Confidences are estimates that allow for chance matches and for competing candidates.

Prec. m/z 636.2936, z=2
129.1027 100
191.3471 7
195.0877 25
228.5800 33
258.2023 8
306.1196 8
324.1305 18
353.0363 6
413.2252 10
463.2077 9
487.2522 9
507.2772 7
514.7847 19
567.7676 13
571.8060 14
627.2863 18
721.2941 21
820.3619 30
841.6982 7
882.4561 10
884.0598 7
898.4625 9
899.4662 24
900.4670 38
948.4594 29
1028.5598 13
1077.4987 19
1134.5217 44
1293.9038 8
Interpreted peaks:
- b_2, 195.09
- b_3-H2O, 306.12
- b_3, 324.13
- y_3, 463.21
- y_9++, 567.77
- precursor-H2O++, 627.29
- y_5, 721.29
- y_6, 820.36
- y_7, 948.46
- y_8, 1077.50
- y_9, 1134.52
Shortlist: {"HGEKVEEC[Carbamidomethyl]QR": 0.99}
PTMs: carbamidomethylation on C8
Precursor mass error: +0.2 ppm
Protein: Plectin (PLEC, Q15149)
Protein's organism: Homo sapiens
Precursor neutral mass: 1270.573 Da

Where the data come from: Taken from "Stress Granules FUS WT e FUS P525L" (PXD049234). The biological material was derived from Homo sapiens. Sample details: material: stress granule immunoprecipitate; genotype: FUS wild type; treatment: anti-GFP pull-down (GFP-G3BP1); stress: sodium arsenite 0.5 mM. Proteolytic enzyme: trypsin. Recorded with HCD fragmentation (instrument: Orbitrap Exploris 480).